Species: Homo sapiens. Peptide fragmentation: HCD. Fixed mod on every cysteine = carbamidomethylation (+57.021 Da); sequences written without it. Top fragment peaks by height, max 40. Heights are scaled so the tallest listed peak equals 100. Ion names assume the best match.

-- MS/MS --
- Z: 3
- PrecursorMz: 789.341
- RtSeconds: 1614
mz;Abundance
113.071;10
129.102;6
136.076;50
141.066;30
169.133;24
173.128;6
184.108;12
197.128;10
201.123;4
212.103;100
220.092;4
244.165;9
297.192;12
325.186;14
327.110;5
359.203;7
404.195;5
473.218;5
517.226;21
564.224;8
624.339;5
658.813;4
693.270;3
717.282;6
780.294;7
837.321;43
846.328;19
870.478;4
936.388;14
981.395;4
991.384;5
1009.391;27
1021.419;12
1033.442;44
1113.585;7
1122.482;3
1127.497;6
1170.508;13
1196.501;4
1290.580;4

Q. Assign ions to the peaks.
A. 113.071 is a1; 129.102 is y1-18; 136.076 is Imm-Y; 141.066 is b1; 169.133 is int(PV-28); 184.108 is a2; 197.128 is int(PV); 212.103 is b2; 244.165 is y2; 297.192 is a3; 325.186 is b3; 404.195 is y3; 473.218 is int(PSCK); 517.226 is y9^2+; 564.224 is y4; 693.270 is y5; 717.282 is int(PSCKED); 780.294 is y6; 837.321 is y7; 936.388 is y8; 1021.419 is y17^2+; 1033.442 is y9; 1170.508 is b10; 1196.501 is y10

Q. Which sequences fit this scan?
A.
- (carb)-PALPSCKEDEYPVGSECCPK (0.99)